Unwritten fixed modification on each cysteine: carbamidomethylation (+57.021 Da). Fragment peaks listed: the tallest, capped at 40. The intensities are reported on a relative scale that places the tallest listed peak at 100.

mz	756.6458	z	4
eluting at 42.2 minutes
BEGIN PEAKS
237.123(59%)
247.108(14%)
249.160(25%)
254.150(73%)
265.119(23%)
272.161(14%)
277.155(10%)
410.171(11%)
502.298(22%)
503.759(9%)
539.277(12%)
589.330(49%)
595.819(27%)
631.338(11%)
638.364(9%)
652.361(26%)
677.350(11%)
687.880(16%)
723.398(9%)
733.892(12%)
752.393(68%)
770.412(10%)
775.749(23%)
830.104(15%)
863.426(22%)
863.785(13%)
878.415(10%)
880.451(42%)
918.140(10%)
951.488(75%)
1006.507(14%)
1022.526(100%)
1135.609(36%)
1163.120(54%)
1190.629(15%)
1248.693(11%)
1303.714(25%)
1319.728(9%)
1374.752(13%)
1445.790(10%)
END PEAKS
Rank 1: GTLYTYPENFRAYKALIAAQYSGAQVK (almost certain)
PTMs: none; Formula: C140H211N35O40; Monoisotopic mass: 3022.5553 Da; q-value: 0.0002; From protein: Elongation factor 1-gamma (eEF1gamma, Q9NJH0); Organism: Drosophila melanogaster; Observed mass: 3022.554 Da
Peak annotations: 502.298 y5; 589.330 y6; 752.393 y7; 880.451 y8; 951.488 y9; 1022.526 y10; 1135.609 y11; 1248.693 y12; 1319.728 y13; 1163.120 y21++; 775.749 y21+++; 830.104 y22+++; 863.785 y23+++; 918.140 y24+++; 272.161 b3; 863.426 y8-NH3; 254.150 b3-H2O; 237.123 internal-YT-CO; 247.108 internal-YT-H2O; 249.160 internal-LY-CO; 265.119 internal-YT; 277.155 internal-LY

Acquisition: Sample organism: Drosophila melanogaster. Experimental condition: material: ovary; extract: streptavidin-enriched biotinylated peptides. The enzyme used for digestion was trypsin. Mass spectrometer Orbitrap Eclipse, fragmentation HCD.